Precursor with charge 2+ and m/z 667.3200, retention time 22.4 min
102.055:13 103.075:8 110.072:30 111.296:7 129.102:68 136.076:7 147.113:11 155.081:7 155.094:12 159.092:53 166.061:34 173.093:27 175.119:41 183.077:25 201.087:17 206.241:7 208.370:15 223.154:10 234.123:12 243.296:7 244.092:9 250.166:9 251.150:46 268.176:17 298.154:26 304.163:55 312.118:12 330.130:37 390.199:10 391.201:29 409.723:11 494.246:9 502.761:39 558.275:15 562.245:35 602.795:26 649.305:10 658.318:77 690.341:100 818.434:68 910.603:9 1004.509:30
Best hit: EAEWKKEEER
Posterior probability: 99%
Could also be: none found
PTMs: none | Formula: C57H88N16O21 | Theoretical neutral mass: 1332.6310 Da | Precursor mass error: -4.2 ppm | Intensity explained: 63% | Backbone bonds with an ion: 8 of 9 | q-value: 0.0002 | Precursor neutral mass: 1332.625 Da | Order not fixed by the main ion series: none
Fragment ions:
a1 102.055
imm W 159.092
a2 173.093
y1 175.119
b2-H2O 183.077
b2 201.087
y2 304.163
b3-H2O 312.118
b3 330.130
y6²⁺ 409.723
y7-NH3²⁺ 494.246
y7²⁺ 502.761
y8-H2O²⁺ 558.275
y4 562.245
y9²⁺ 602.795
prec-H2O²⁺ 658.318
y5 690.341
y6 818.434
y7 1004.509

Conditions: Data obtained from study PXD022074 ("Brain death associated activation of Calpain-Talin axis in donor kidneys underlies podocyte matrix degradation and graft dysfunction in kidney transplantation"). The sample under study is from Homo sapiens. Peptides were generated by digestion with trypsin. The experiment used Q Exactive HF as its mass spectrometer.